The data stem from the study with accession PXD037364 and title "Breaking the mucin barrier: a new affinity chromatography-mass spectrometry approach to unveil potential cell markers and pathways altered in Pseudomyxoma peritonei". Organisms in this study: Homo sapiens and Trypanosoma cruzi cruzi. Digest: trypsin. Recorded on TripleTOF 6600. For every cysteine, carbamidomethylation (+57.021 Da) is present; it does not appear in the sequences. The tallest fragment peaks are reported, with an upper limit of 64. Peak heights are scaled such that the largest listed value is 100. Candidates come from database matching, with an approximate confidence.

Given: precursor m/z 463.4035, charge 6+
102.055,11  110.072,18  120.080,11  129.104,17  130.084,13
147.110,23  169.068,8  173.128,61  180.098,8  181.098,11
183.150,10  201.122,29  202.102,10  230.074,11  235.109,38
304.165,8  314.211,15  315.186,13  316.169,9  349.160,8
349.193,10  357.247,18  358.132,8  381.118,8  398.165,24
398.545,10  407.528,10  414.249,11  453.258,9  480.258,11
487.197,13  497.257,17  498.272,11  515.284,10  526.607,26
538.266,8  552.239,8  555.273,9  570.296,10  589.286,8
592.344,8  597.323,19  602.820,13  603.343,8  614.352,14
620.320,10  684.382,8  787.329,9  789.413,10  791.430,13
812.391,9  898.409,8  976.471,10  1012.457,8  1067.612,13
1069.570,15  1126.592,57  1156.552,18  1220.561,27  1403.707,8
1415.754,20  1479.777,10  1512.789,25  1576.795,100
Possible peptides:
  SLLSNVEGDNAVPM[+15.9949]QHNNRPTQPLK, 0.90
PTMs: oxidation on M14
Theoretical neutral mass: 2774.3770 Da
Precursor error: +0.1 ppm
Protein: Carbonic anhydrase 1 (CA1, P00915)
Species: Homo sapiens
Neutral mass: 2774.377 Da
Order taken from the database: S1-L2, S4-N5, E7-V12, M14-Q15, N17-Q22, P23-L24
Matched peaks:
1576.795: y13
173.128: a2
201.122: b2
147.110: y1
1415.754: y12-CH4SO
597.323: b6-NH3
110.072: imm H
357.247: y3
129.104: y1-H2O
314.211: b3
614.352: b6
130.084: y1-NH3
602.820: y10^2
1067.612: y9
102.055: imm E
1479.777: y12
515.284: b5
898.409: b9-NH3
1012.457: b10-NH3